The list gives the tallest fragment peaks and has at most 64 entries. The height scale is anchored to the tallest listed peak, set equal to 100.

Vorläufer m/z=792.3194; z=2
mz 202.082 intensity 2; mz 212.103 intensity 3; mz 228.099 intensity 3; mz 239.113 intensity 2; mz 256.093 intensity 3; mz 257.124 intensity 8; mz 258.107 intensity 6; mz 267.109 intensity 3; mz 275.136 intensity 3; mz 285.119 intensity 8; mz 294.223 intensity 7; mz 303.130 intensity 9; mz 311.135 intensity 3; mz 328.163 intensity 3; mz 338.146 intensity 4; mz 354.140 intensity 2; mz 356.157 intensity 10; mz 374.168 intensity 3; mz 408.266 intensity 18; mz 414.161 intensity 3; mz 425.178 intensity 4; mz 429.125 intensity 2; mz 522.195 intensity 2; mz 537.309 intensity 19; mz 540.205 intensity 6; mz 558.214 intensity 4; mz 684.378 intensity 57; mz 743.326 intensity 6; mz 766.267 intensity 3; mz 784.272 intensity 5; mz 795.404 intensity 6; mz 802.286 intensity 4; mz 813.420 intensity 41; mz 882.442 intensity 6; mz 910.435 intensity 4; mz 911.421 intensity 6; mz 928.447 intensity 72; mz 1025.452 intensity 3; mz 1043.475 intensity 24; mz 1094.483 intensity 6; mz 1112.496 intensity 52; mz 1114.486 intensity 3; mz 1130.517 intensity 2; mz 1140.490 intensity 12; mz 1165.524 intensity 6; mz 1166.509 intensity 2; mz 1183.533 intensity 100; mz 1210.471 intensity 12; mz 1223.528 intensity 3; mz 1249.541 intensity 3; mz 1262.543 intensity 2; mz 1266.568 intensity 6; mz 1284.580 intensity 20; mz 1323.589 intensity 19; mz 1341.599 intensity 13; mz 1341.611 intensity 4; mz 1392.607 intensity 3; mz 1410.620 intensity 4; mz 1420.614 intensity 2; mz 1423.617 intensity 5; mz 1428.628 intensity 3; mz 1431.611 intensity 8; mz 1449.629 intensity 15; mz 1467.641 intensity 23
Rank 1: GSGTAS(ph)DDEFENLR(+6)
Posterior probability: 0.99
Molecular formula: C54[13C]6H93N18O30P | Calculated monoisotopic mass: 1582.6244 Da | Matched intensity: 71% | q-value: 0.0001 | Taxon: Homo sapiens | Observed mass: 1582.624 Da | Order not shown by the fragments: G1-G3, L13-R14
Peak labels:
  1183.533 y10-H3PO4
  928.447 y7
  684.378 y5
  1112.496 y9-H3PO4
  813.420 y6
  1043.475 y8
  1284.580 y11-H3PO4
  537.309 y4
  408.266 y3
  1341.599 y12-H3PO4
  1210.471 y9
  356.157 b5-H2O
  303.130 b4
  285.119 b4-H2O
  294.223 y2
  911.421 y7-NH3
  743.326 p-H3PO4^2
  795.404 y6-H2O
  558.214 b7-H3PO4
  910.435 y7-H2O
  802.286 b9-H3PO4
  1428.628 y13-H3PO4
  275.136 a4
  374.168 b5
  202.082 b3

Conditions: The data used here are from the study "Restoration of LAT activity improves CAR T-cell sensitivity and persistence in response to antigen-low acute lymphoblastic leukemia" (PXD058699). The sample material stems from Homo sapiens. Proteolysis was carried out with trypsin. The data come from Q Exactive HF-X. Processing: isotope clusters collapsed and converted to charge 1; other peaks left as measured.